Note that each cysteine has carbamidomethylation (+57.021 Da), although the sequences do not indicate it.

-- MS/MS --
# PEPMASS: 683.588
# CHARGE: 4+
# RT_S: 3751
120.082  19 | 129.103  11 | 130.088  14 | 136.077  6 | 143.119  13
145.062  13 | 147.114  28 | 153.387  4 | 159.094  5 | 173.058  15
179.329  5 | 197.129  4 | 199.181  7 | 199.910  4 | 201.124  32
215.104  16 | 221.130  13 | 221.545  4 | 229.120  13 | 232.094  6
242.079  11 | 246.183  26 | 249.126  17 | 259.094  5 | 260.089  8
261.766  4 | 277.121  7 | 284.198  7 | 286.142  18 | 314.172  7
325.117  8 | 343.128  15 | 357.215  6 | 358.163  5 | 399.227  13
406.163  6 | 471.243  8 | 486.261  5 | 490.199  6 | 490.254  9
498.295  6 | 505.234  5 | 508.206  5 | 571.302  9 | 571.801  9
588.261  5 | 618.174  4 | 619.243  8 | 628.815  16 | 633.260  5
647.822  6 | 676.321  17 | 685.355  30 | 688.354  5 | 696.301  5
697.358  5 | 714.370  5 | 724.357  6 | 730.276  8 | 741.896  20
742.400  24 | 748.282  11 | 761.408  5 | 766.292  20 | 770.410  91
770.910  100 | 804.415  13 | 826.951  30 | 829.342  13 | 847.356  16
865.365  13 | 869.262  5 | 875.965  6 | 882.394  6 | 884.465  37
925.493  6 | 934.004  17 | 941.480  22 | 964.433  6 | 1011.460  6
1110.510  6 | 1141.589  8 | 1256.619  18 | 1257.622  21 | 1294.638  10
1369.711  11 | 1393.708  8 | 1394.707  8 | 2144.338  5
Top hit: DGSTFEEVVDIGLIDSLHKADDEVK
Estimated probability: 0.99
Modified residues: none
Elemental formula: C118H187N29O45
Monoisotopic mass: 2730.3236 Da
Matched intensity: 83%
Protein: non-specific serine/threonine protein kinase (LOC113492874, A0A7E5VDN2)
Location: 278-302
Organism: Trichoplusia ni
Precursor neutral mass: 2730.323 Da
Order not fixed by the main ion series: D1-G2, T4-F5, S16-L17, A20-D21, D22-E23
Annotation: immonium F 120.082, y1-H2O 129.103, y1-NH3 130.088, a2 145.062, y1 147.114, b2 173.058, internal SL 201.124, internal VD 215.104, internal TF-CO 221.130, internal EV 229.120, a3 232.094, b3-H2O 242.079, y2 246.183, internal TF 249.126, internal EE 259.094, b3 260.089, internal FE 277.121, internal IGL 284.198, internal DIG 286.142, internal VVD 314.172, b4-H2O 343.128, y3-H2O 357.215, internal EEV 358.163, internal DIGL 399.227, internal FEE 406.163, y8++ 471.243, b5-H2O 490.199, y4 490.254, internal FEEV 505.234, b5 508.206, y10++ 571.302, y10++ 13C 571.801, y5-NH3 588.261, b6-H2O 619.243, y11++ 628.815, y6 676.321, y12++ 685.355, y13++ 741.896, y13++ 13C 742.400, b7-H2O 748.282, y14-H2O++ 761.408, b7 766.292, y14++ 770.410, y14++ 13C 770.910, y7 804.415, y15++ 826.951, b8-H2O 847.356, b8 865.365, y16-NH3++ 875.965, y16++ 884.465, y17-NH3++ 925.493, y17++ 934.004, y8 941.480, b9 964.433, y10 1141.589, y11 1256.619, y11 13C 1257.622, y12 1369.711

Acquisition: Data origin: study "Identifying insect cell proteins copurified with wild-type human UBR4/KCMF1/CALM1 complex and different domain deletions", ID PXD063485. The sample was prepared from Trichoplusia ni. Recorded for this sample: strain: High Five cells; material: purified recombinant human UBR4/KCMF1/CALM1 complex with copurified insect proteins; extract: HisTrap affinity and size-exclusion purification. Enzyme: trypsin. MS instrument: Orbitrap Exploris 480 | fragmentation: HCD.